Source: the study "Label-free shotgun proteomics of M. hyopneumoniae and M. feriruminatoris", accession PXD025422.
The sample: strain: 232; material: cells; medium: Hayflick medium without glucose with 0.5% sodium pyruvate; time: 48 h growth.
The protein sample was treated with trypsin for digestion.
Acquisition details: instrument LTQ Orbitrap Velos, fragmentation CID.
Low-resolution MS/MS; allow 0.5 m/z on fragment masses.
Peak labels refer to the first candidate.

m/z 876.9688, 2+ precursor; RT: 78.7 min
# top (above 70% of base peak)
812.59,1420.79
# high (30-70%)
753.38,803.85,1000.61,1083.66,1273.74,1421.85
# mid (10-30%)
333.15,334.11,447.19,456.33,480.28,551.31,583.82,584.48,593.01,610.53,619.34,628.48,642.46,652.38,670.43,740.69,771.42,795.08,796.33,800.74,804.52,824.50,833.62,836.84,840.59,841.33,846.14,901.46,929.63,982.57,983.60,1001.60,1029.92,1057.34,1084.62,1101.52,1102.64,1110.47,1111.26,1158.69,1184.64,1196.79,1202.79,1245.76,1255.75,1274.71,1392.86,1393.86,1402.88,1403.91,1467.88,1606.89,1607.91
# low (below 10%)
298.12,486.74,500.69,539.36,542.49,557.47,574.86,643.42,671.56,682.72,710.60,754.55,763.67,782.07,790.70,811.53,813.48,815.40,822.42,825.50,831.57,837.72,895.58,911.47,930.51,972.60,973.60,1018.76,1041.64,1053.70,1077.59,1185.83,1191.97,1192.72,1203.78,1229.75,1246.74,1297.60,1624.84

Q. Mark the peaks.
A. y2 at 333.15; b4 at 456.33; y3 at 480.28; b10^2+ at 500.69; b5-18 at 539.36; y4 at 551.31; b5 at 557.47; a6 at 642.46; y5 at 652.38; b6 at 670.43; b6 13C at 671.56; y6 at 753.38; b7 at 771.42; b15^2+ or y15-18^2+ at 803.85; y15^2+ at 812.59; y7 at 824.50; y7 13C at 825.50; b8-18 at 840.59; y8 at 895.58; b9-18 at 911.47; b9 at 929.63; b9 13C at 930.51; y9 at 982.57; b10 at 1000.61; b10 13C at 1001.60; y10 at 1083.66; b12-18 at 1184.64; b12-18 13C at 1185.83; y11 at 1196.79; b12 at 1202.79; b12 13C at 1203.78; a13 at 1245.76; b13-18 at 1255.75; b13 at 1273.74; b13 13C at 1274.71; y12 at 1297.60; y13-18 or a14 at 1392.86; b14-18 at 1402.88; b14-18 13C at 1403.91; b14 at 1420.79; b14 13C at 1421.85; y14 at 1467.88; b15 at 1606.89; b15 13C at 1607.91

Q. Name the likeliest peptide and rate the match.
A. ERGITITSAATTAFWK
Reliability: secure

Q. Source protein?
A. Elongation factor G (fusA, Q601W8, Mesomycoplasma hyopneumoniae), residues 58 to 73; number of other genes with the same peptide: 1.

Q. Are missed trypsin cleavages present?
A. 1 (after R2).